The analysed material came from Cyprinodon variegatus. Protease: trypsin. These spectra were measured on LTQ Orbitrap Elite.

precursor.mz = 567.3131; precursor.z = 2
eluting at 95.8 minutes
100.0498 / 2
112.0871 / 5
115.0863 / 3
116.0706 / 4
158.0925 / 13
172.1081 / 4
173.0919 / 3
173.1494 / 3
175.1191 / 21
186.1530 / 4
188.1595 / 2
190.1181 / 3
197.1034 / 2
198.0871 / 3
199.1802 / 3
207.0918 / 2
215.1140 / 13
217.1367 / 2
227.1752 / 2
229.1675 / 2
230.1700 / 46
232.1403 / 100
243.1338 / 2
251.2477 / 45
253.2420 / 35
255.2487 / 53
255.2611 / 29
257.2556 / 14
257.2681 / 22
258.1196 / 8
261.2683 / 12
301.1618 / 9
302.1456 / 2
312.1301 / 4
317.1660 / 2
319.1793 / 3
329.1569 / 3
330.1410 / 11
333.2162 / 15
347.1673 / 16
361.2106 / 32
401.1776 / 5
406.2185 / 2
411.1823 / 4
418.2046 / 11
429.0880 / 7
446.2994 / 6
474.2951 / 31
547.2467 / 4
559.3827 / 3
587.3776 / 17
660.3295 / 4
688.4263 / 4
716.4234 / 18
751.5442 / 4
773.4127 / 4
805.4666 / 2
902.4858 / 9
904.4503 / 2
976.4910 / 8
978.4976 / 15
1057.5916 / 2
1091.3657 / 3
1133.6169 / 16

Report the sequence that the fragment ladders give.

The precursor appears at m/z 567.3131 with charge 2+; its neutral mass is 1132.612 Da.

Reading from the C-terminal end, the y series starts at water plus a proton (19.018):
y1 175.1191: +156.1013 = R
y2 232.1403: +57.0212 = G
y3 347.1673: +115.0270 = a mass that would fit D
y4 418.2046: +71.0373 = A
y5 547.2467: +129.0421 = E
y6 660.3295: +113.0828 = L/I
y7 773.4127: +113.0832 = L/I
From the last y ion up to MH+: 360.21 = M with the terminal +229.16

From the N-terminus, the b series, with one proton (1.007) as its origin:
b1 361.2106: +360.2033 = M with the terminal +229.16
b2 474.2951: +113.0845 = L/I
b3 587.3776: +113.0825 = L/I
b4 716.4234: +129.0458 = E
b? 902.4858: +186.0624 = possibly W, or A + D, or E + G
Delta mass, final b ion to full peptide (MH+ minus water): 213.12 = possibly G + R, or N + V

Result: [TMT6plex]-MLLEA{115.0270}GR, incomplete where a mass is shown. Read L as L or I.

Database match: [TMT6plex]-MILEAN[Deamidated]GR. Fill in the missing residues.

115.0270 Da is N[Deamidated], whose residues add up to 115.027.
The peptide's calculated mass is 1132.611 Da.

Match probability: 0.99
Fragment ions:
m/z 232.14: y2
m/z 230.17: tag ion
m/z 361.21: b1
m/z 474.30: b2
m/z 175.12: y1
m/z 716.42: b4
m/z 587.38: b3
m/z 1133.62: p
m/z 347.17: y3
m/z 333.22: a1
m/z 158.09: y1-NH3
m/z 215.11: y2-NH3
m/z 418.20: y4
m/z 330.14: y3-NH3
m/z 902.49: b6
m/z 446.30: a2
m/z 112.09: Imm-R-NH3
m/z 401.18: y4-NH3
m/z 660.33: y6
m/z 773.41: y7
m/z 688.43: a4
m/z 547.25: y5
m/z 329.16: y3-H2O
m/z 199.18: internal IL-CO
m/z 559.38: a3
m/z 243.13: internal LE
m/z 227.18: internal IL